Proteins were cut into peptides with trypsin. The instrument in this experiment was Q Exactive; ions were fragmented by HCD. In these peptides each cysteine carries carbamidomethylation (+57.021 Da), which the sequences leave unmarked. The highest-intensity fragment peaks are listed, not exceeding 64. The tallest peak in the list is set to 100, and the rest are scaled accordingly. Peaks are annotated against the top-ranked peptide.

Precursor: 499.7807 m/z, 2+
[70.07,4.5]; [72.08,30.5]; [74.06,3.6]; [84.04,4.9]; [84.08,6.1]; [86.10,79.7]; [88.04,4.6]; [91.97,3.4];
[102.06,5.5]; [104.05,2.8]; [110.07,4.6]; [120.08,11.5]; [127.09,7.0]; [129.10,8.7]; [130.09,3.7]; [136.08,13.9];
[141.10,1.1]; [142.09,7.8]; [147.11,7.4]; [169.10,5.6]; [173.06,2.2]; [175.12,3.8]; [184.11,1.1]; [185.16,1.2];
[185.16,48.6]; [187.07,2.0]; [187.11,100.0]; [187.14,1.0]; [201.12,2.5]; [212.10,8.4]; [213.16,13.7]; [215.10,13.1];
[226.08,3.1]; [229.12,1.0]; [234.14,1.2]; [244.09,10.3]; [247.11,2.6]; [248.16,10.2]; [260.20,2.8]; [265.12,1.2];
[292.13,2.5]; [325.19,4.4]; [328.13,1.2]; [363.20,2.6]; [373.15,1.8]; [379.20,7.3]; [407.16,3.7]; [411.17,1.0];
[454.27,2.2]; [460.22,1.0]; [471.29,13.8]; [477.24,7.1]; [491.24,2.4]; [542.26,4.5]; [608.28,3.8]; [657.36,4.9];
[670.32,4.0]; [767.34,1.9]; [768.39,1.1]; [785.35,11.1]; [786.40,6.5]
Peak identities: y1 +K at 147.11, y2 +L at 260.20, y4 +PN at 471.29, y6 +GE at 657.36, y7 +E at 786.40, b2 +IV at 213.16, y1-H2O at 129.10, y1-NH3 at 130.09, y4-NH3 at 454.27, y7-H2O at 768.39, a2 at 185.16, int(PN-CO) at 184.11, int(EG) at 187.07, int(VE-CO) at 201.12, int(PN) at 212.10, int(VE) at 229.12, int(PNL) at 325.19, imm(P) at 70.07, imm(V) at 72.08, imm(E-H2O) at 84.04, imm(K-NH3) at 84.08, imm(L/I) at 86.10, imm(E) at 102.06
Peptide: IVEGEPNLK
Match probability: 99%
Lower-ranked matches: nothing close
Monoisotopic mass: 997.5444 Da; Precursor mass error: +2.4 ppm; Bond coverage: 5 of 8; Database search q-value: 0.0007; Measured neutral mass: 997.547 Da; Residues the ladder does not order: I1-V2, G4-E5, P6-N7
Probable co-eluting peptide: DVDGAYMTK [z=2] - b2 at 215.10, y2 at 248.16, y3 at 379.20, y4 at 542.26, y6 at 670.32, y7 at 785.35